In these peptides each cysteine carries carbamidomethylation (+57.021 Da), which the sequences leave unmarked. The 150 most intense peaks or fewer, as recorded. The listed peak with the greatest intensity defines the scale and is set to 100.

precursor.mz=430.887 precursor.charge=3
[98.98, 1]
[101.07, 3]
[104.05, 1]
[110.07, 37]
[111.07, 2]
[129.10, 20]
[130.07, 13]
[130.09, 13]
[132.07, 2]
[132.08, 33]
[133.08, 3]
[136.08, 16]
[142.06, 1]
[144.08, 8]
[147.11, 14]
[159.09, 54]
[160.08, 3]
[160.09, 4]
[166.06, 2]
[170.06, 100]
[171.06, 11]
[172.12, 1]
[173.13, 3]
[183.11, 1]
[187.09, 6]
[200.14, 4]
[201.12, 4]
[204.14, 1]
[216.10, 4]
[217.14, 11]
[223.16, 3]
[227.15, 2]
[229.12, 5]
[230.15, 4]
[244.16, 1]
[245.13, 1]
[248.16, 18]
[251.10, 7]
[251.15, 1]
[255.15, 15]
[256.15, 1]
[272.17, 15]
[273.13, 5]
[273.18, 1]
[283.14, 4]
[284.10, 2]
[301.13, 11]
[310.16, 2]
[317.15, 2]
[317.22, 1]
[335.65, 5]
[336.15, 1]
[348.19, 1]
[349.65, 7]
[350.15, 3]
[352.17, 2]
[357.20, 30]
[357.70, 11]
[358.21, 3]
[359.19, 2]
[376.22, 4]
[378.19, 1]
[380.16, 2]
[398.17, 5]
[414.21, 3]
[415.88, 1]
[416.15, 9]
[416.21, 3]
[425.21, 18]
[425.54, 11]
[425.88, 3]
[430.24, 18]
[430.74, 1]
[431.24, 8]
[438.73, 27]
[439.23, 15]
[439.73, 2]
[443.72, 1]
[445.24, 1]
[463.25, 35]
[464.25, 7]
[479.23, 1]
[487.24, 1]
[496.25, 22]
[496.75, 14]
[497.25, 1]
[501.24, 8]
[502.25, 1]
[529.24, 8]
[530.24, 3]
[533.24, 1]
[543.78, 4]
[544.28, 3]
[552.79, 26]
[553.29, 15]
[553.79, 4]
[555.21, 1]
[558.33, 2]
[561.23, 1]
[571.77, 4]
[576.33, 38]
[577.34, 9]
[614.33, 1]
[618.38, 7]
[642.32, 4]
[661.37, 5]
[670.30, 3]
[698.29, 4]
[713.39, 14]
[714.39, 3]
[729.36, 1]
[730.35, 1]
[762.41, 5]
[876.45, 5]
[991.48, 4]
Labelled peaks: y1+ +K (147.11) | y2+ +T (248.16) | y3+ +Q (376.22) | y4+ +S (463.25) | y5+ +I (576.33) | y6+ +H (713.39) | y6++ (357.20) | y7+ +Y (876.45) | y7++ (438.73) | y8+ +D (991.48) | y8++ (496.25) | y9++ +I (552.79) | y1-H2O+ (129.10) | y1-NH3+ (130.09) | y2-H2O+ (230.15) | y3-H2O+ (358.21) | y3-NH3+ (359.19) | y4-H2O+ (445.24) | y5-H2O+ (558.33) | y6-H2O++ (348.19) | y8-H2O++ (487.24) | y9-H2O++ (543.78) | a2+ (272.17) | prec-NH3+++ (425.21) | internal-SQ (216.10) | internal-HI-CO (223.16) | internal-ID (229.12) | internal-HI (251.15) | internal-YH-CO (273.13) | internal-YH (301.13) | internal-SQT (317.15) | internal-YHI (414.21) | internal-DYH (416.15) | internal-IDYH (529.24) | imm Q (101.07) | imm H (110.07) | imm Y (136.08) | imm W (159.09) | imm H iso1 (111.07) | imm W iso1 (160.09) | a2+ iso1 (273.18) | y6++ iso1 (357.70) | prec-NH3+++ iso1 (425.54) | prec-NH3+++ iso2 (425.88) | y7++ iso1 (439.23) | y7++ iso2 (439.73) | y4+ iso1 (464.25) | y8++ iso1 (496.75) | y8++ iso2 (497.25) | internal-IDYH iso1 (530.24) | y9-H2O++ iso1 (544.28) | y9++ iso1 (553.29) | y9++ iso2 (553.79) | y5+ iso1 (577.34) | y6+ iso1 (714.39)
Best hit: WIDYHISQTK 99%
Modifications: none; Formula: C60H87N15O17; Explained intensity: 63%; Bond coverage: 9 of 9; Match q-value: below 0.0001; Protein match: limulus clotting factor C (NEZAVI_LOCUS14981, A0A9P0MWT7)
Another precursor seems to contribute: VTGWGLTK (2+, m/z 431.25): b2+ (201.12) | b5+ (501.24) | b6+ (614.33) | y6+ (661.37) | y7+ (762.41)

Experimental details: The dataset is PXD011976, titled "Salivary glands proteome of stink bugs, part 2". Taxonomy: Nezara viridula. Conditions of this sample: material: salivary glands; sex and stage: mature female; extract: soluble protein extract, trypsin digest. Proteolytic enzyme: trypsin. Data were collected on Q Exactive Plus.